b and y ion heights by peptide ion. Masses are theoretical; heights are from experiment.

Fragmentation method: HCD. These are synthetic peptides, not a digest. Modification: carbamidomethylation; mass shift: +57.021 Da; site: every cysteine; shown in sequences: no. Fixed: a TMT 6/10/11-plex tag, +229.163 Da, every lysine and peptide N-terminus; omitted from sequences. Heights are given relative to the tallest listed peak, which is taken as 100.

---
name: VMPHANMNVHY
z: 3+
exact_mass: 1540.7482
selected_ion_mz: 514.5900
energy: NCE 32
peaks:
- {mz: 182.081, ab: 23, ion: "y1+"}
- {mz: 319.140, ab: 32, ion: "y2+"}
- {mz: 329.239, ab: 19, ion: "b1+"}
- {mz: 347.699, ab: 32, ion: "b4++"}
- {mz: 383.218, ab: 14, ion: "b5++"}
- {mz: 418.208, ab: 7, ion: "y3+"}
- {mz: 440.239, ab: 46, ion: "b6++"}
- {mz: 460.279, ab: 73, ion: "b2+"}
- {mz: 505.759, ab: 19, ion: "b7++"}
- {mz: 532.251, ab: 5, ion: "y4+"}
- {mz: 557.332, ab: 22, ion: "b3+"}
- {mz: 562.781, ab: 100, ion: "b8++"}
- {mz: 612.315, ab: 55, ion: "b9++"}
- {mz: 663.292, ab: 3, ion: "y5+"}
- {mz: 694.391, ab: 15, ion: "b4+"}
- {mz: 765.428, ab: 5, ion: "b5+"}
- {mz: 777.335, ab: 9, ion: "y6+"}
- {mz: 848.372, ab: 24, ion: "y7+"}
- {mz: 879.471, ab: 4, ion: "b6+"}

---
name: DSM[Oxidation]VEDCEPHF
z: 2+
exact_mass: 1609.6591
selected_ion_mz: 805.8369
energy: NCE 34
peaks:
- {mz: 166.086, ab: 2, ion: "y1+"}
- {mz: 303.145, ab: 79, ion: "y2+"}
- {mz: 345.197, ab: 31, ion: "b1+"}
- {mz: 400.198, ab: 100, ion: "y3+"}
- {mz: 432.229, ab: 15, ion: "b2+"}
- {mz: 529.241, ab: 2, ion: "y4+"}
- {mz: 579.265, ab: 22, ion: "b3+"}
- {mz: 678.333, ab: 22, ion: "b4+"}
- {mz: 689.271, ab: 12, ion: "y5+"}
- {mz: 723.297, ab: 7, ion: "b10++"}
- {mz: 804.298, ab: 3, ion: "y6+"}
- {mz: 807.376, ab: 13, ion: "b5+"}
- {mz: 922.403, ab: 22, ion: "b6+"}
- {mz: 933.341, ab: 1, ion: "y7+"}
- {mz: 1082.433, ab: 9, ion: "b7+"}
- {mz: 1211.476, ab: 27, ion: "b8+"}

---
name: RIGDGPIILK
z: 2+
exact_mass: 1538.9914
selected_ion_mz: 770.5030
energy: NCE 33
peaks:
- {mz: 376.276, ab: 20, ion: "y1+"}
- {mz: 386.271, ab: 8, ion: "b1+"}
- {mz: 469.785, ab: 1, ion: "b7++"}
- {mz: 489.360, ab: 11, ion: "y2+"}
- {mz: 499.355, ab: 2, ion: "b2+"}
- {mz: 526.327, ab: 3, ion: "b8++"}
- {mz: 556.377, ab: 1, ion: "b3+"}
- {mz: 582.869, ab: 2, ion: "b9++"}
- {mz: 602.444, ab: 6, ion: "y3+"}
- {mz: 671.404, ab: 100, ion: "b4+"}
- {mz: 728.425, ab: 3, ion: "b5+"}
- {mz: 812.581, ab: 2, ion: "y5+"}
- {mz: 869.602, ab: 67, ion: "y6+"}
- {mz: 938.562, ab: 2, ion: "b7+"}
- {mz: 1041.651, ab: 2, ion: "y8+"}
- {mz: 1051.646, ab: 3, ion: "b8+"}
- {mz: 1154.735, ab: 3, ion: "y9+"}
- {mz: 1164.730, ab: 4, ion: "b9+"}

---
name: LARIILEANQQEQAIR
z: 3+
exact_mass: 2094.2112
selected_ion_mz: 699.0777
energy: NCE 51
peaks:
- {mz: 175.119, ab: 100, ion: "y1+"}
- {mz: 285.700, ab: 66, ion: "b3++"}
- {mz: 288.203, ab: 15, ion: "y2+"}
- {mz: 343.254, ab: 55, ion: "b1+"}
- {mz: 359.240, ab: 18, ion: "y3+"}
- {mz: 398.784, ab: 18, ion: "b5++"}
- {mz: 414.291, ab: 43, ion: "b2+"}
- {mz: 455.326, ab: 18, ion: "b6++"}
- {mz: 487.299, ab: 27, ion: "y4+"}
- {mz: 519.847, ab: 48, ion: "b7++"}
- {mz: 555.366, ab: 16, ion: "b8++"}
- {mz: 570.393, ab: 12, ion: "b3+"}
- {mz: 612.387, ab: 21, ion: "b9++"}
- {mz: 616.341, ab: 10, ion: "y5+"}
- {mz: 676.417, ab: 6, ion: "b10++"}
- {mz: 683.477, ab: 3, ion: "b4+"}
- {mz: 744.400, ab: 6, ion: "y6+"}
- {mz: 796.561, ab: 4, ion: "b5+"}
- {mz: 872.458, ab: 3, ion: "y7+"}
- {mz: 909.645, ab: 3, ion: "b6+"}
- {mz: 986.501, ab: 3, ion: "y8+"}
- {mz: 1038.687, ab: 7, ion: "b7+"}
- {mz: 1057.538, ab: 3, ion: "y9+"}
- {mz: 1109.724, ab: 1, ion: "b8+"}
- {mz: 1186.581, ab: 1, ion: "y10+"}
- {mz: 1223.767, ab: 3, ion: "b9+"}
- {mz: 1299.665, ab: 3, ion: "y11+"}

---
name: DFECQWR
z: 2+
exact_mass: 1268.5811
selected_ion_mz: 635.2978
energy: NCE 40
peaks:
- {mz: 175.119, ab: 100, ion: "y1+"}
- {mz: 345.197, ab: 71, ion: "b1+"}
- {mz: 361.198, ab: 13, ion: "y2+"}
- {mz: 489.257, ab: 9, ion: "y3+"}
- {mz: 492.266, ab: 39, ion: "b2+"}
- {mz: 649.287, ab: 29, ion: "y4+"}
- {mz: 778.330, ab: 6, ion: "y5+"}
- {mz: 781.339, ab: 24, ion: "b4+"}
- {mz: 909.397, ab: 23, ion: "b5+"}
- {mz: 925.398, ab: 48, ion: "y6+"}

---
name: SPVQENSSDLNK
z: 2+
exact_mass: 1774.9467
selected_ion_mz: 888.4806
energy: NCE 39
peaks:
- {mz: 317.202, ab: 100, ion: "b1+"}
- {mz: 376.276, ab: 50, ion: "y1+"}
- {mz: 414.255, ab: 4, ion: "b2+"}
- {mz: 490.319, ab: 34, ion: "y2+"}
- {mz: 513.323, ab: 29, ion: "b3+"}
- {mz: 603.403, ab: 60, ion: "y3+"}
- {mz: 641.382, ab: 27, ion: "b4+"}
- {mz: 718.430, ab: 22, ion: "y4+"}
- {mz: 730.383, ab: 5, ion: "y11++"}
- {mz: 770.425, ab: 22, ion: "b5+"}
- {mz: 805.462, ab: 18, ion: "y5+"}
- {mz: 884.468, ab: 12, ion: "b6+"}
- {mz: 892.494, ab: 16, ion: "y6+"}
- {mz: 971.500, ab: 7, ion: "b7+"}
- {mz: 1006.537, ab: 17, ion: "y7+"}
- {mz: 1135.579, ab: 22, ion: "y8+"}
- {mz: 1173.558, ab: 23, ion: "b9+"}
- {mz: 1263.638, ab: 9, ion: "y9+"}
- {mz: 1459.759, ab: 10, ion: "y11+"}

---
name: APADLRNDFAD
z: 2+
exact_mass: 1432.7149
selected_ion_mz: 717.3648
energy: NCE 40
peaks:
- {mz: 134.045, ab: 1, ion: "y1+"}
- {mz: 205.082, ab: 4, ion: "y2+"}
- {mz: 301.207, ab: 78, ion: "b1+"}
- {mz: 398.260, ab: 3, ion: "b2+"}
- {mz: 427.258, ab: 9, ion: "b6++"}
- {mz: 469.297, ab: 12, ion: "b3+"}
- {mz: 484.280, ab: 4, ion: "b7++"}
- {mz: 541.793, ab: 37, ion: "b8++"}
- {mz: 584.324, ab: 100, ion: "b4+"}
- {mz: 615.327, ab: 4, ion: "b9++"}
- {mz: 650.846, ab: 3, ion: "b10++"}
- {mz: 697.408, ab: 13, ion: "b5+"}
- {mz: 737.321, ab: 3, ion: "y6+"}
- {mz: 850.405, ab: 89, ion: "y7+"}
- {mz: 965.432, ab: 2, ion: "y8+"}
- {mz: 1036.469, ab: 2, ion: "y9+"}
- {mz: 1133.522, ab: 25, ion: "y10+"}

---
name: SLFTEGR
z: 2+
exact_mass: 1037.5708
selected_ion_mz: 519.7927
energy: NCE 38
peaks:
- {mz: 175.119, ab: 38, ion: "y1+"}
- {mz: 232.140, ab: 100, ion: "y2+"}
- {mz: 317.202, ab: 22, ion: "b1+"}
- {mz: 361.183, ab: 3, ion: "y3+"}
- {mz: 430.286, ab: 29, ion: "b2+"}
- {mz: 462.231, ab: 5, ion: "y4+"}
- {mz: 577.355, ab: 34, ion: "b3+"}
- {mz: 609.299, ab: 10, ion: "y5+"}
- {mz: 678.402, ab: 25, ion: "b4+"}
- {mz: 722.383, ab: 10, ion: "y6+"}
- {mz: 807.445, ab: 30, ion: "b5+"}
- {mz: 864.466, ab: 12, ion: "b6+"}

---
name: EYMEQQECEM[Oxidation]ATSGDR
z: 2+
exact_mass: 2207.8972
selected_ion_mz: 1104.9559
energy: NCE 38
peaks:
- {mz: 175.119, ab: 72, ion: "y1+"}
- {mz: 290.146, ab: 5, ion: "y2+"}
- {mz: 347.167, ab: 18, ion: "y3+"}
- {mz: 359.213, ab: 100, ion: "b1+"}
- {mz: 434.199, ab: 30, ion: "y4+"}
- {mz: 522.276, ab: 69, ion: "b2+"}
- {mz: 535.247, ab: 14, ion: "y5+"}
- {mz: 606.284, ab: 28, ion: "y6+"}
- {mz: 653.317, ab: 56, ion: "b3+"}
- {mz: 782.359, ab: 58, ion: "b4+"}
- {mz: 910.418, ab: 46, ion: "b5+"}
- {mz: 1038.476, ab: 21, ion: "b6+"}
- {mz: 1167.519, ab: 25, ion: "b7+"}
- {mz: 1327.550, ab: 8, ion: "b8+"}
- {mz: 1456.592, ab: 6, ion: "b9+"}

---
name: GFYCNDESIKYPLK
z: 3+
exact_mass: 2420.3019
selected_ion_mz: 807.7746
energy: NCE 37
peaks:
- {mz: 287.192, ab: 22, ion: "b1+"}
- {mz: 376.276, ab: 71, ion: "y1+"}
- {mz: 434.260, ab: 29, ion: "b2+"}
- {mz: 489.360, ab: 12, ion: "y2+"}
- {mz: 553.871, ab: 15, ion: "y5++"}
- {mz: 586.413, ab: 100, ion: "y3+"}
- {mz: 597.323, ab: 20, ion: "b3+"}
- {mz: 610.413, ab: 5, ion: "y6++"}
- {mz: 653.929, ab: 12, ion: "y7++"}
- {mz: 718.450, ab: 12, ion: "y8++"}
- {mz: 749.476, ab: 37, ion: "y4+"}
- {mz: 757.354, ab: 10, ion: "b4+"}
- {mz: 775.963, ab: 10, ion: "y9++"}
- {mz: 832.985, ab: 2, ion: "y10++"}
- {mz: 836.924, ab: 32, ion: "b10++"}
- {mz: 871.397, ab: 7, ion: "b5+"}
- {mz: 913.000, ab: 2, ion: "y11++"}
- {mz: 918.456, ab: 12, ion: "b11++"}
- {mz: 986.424, ab: 34, ion: "b6+"}
- {mz: 994.532, ab: 2, ion: "y12++"}
- {mz: 1106.734, ab: 7, ion: "y5+"}
- {mz: 1115.467, ab: 15, ion: "b7+"}
- {mz: 1202.499, ab: 17, ion: "b8+"}
- {mz: 1315.583, ab: 10, ion: "b9+"}

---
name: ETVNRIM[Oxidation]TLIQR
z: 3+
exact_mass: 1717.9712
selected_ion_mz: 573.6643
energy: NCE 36
peaks:
- {mz: 175.119, ab: 100, ion: "y1+"}
- {mz: 303.178, ab: 12, ion: "y2+"}
- {mz: 359.213, ab: 18, ion: "b1+"}
- {mz: 415.240, ab: 42, ion: "b5++"}
- {mz: 416.262, ab: 18, ion: "y3+"}
- {mz: 460.260, ab: 33, ion: "b2+"}
- {mz: 471.782, ab: 6, ion: "b6++"}
- {mz: 529.346, ab: 45, ion: "y4+"}
- {mz: 545.300, ab: 9, ion: "b7++"}
- {mz: 559.329, ab: 61, ion: "b3+"}
- {mz: 595.824, ab: 27, ion: "b8++"}
- {mz: 630.393, ab: 39, ion: "y5+"}
- {mz: 652.366, ab: 39, ion: "b9++"}
- {mz: 673.372, ab: 21, ion: "b4+"}
- {mz: 680.890, ab: 12, ion: "y11++"}
- {mz: 708.908, ab: 33, ion: "b10++"}
- {mz: 772.937, ab: 24, ion: "b11++"}
- {mz: 777.429, ab: 18, ion: "y6+"}
- {mz: 890.513, ab: 9, ion: "y7+"}

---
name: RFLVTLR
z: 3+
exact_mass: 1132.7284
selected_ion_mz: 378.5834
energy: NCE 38
peaks:
- {mz: 175.119, ab: 92, ion: "y1+"}
- {mz: 193.639, ab: 46, ion: "b1++"}
- {mz: 244.663, ab: 6, ion: "y4++"}
- {mz: 267.173, ab: 11, ion: "b2++"}
- {mz: 288.203, ab: 20, ion: "y2+"}
- {mz: 301.205, ab: 2, ion: "y5++"}
- {mz: 323.716, ab: 21, ion: "b3++"}
- {mz: 373.250, ab: 21, ion: "b4++"}
- {mz: 386.271, ab: 6, ion: "b1+"}
- {mz: 389.251, ab: 81, ion: "y3+"}
- {mz: 423.774, ab: 26, ion: "b5++"}
- {mz: 480.316, ab: 8, ion: "b6++"}
- {mz: 488.319, ab: 100, ion: "y4+"}
- {mz: 601.403, ab: 24, ion: "y5+"}
- {mz: 646.424, ab: 5, ion: "b3+"}
- {mz: 745.492, ab: 4, ion: "b4+"}
- {mz: 748.472, ab: 17, ion: "y6+"}
- {mz: 846.540, ab: 2, ion: "b5+"}